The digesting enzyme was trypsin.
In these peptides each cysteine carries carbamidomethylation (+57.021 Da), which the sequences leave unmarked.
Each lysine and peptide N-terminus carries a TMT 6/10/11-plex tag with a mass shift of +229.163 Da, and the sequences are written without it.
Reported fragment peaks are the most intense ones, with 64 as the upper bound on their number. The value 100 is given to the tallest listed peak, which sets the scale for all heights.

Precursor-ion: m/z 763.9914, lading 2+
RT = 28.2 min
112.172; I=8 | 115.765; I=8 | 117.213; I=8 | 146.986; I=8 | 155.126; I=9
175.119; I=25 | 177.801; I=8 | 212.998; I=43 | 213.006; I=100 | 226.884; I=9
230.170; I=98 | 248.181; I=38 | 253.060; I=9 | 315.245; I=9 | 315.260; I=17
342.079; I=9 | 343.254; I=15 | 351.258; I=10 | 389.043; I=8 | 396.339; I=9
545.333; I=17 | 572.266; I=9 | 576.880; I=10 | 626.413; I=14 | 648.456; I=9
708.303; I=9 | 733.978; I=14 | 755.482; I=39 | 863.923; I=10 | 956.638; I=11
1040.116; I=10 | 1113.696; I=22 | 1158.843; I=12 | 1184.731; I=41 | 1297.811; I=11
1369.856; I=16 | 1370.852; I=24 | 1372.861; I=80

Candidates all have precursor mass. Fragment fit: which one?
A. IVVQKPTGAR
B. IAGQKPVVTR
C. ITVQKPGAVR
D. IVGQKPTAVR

Pick B, IAGQKPVVTR. Matched fragment ions of the b and y series: 3 for A, 7 for B, 3 for C and 3 for D.

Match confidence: 0.99
Identified fragments: y1 = 175.119, intact tag = 230.170, a1 = 315.260, b1 = 343.254, b7^2 = 576.880, b8^2 = 626.413, parent-17^2 = 755.482, b5 = 956.638, y8 = 1113.696, y9 = 1184.731